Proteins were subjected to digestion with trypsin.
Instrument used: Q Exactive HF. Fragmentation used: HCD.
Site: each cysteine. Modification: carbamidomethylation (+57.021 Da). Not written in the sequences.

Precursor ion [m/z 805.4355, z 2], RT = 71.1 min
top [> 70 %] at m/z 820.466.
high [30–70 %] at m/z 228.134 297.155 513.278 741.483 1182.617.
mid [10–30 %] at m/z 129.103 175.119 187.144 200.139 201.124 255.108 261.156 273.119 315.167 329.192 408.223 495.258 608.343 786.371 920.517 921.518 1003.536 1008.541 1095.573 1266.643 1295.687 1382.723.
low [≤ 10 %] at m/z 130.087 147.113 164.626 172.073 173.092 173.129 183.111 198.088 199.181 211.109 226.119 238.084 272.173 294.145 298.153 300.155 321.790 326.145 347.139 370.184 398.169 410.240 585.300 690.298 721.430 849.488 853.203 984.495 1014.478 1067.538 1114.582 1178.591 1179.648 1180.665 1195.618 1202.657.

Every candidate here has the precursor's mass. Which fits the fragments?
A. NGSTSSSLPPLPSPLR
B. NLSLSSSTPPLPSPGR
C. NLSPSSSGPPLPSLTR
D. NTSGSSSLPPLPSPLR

B, that is, NLSLSSSTPPLPSPGR. Number of matched b and y ions: 2 for A, 13 for B, 5 for C and 1 for D.

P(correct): 90%
Fragment assignments: 173.129 [internal LS-28], 175.119 [y1], 183.111 [internal LS-18], 200.139 [a2], 201.124 [internal LS], 211.109 [b2-17], 228.134 [b2], 297.155 [b3-18], 315.167 [b3], 329.192 [y3], 410.240 [b4-18], 495.258 [y5-18], 513.278 [y5], 608.343 [y6-18], 820.466 [y8], 921.518 [y9], 984.495 [b10], 1008.541 [y10], 1095.573 [y11], 1182.617 [y12], 1295.687 [y13], 1382.723 [y14]
Probably co-isolated: GNTAAQM[Oxidation]AQILSFNK (2+, m/z 805.40): 147.113 [y1], 172.073 [b2], 261.156 [y2], 273.119 [b3], 408.223 [y3], 920.517 [y8], 1195.618 [y10], 1266.643 [y11]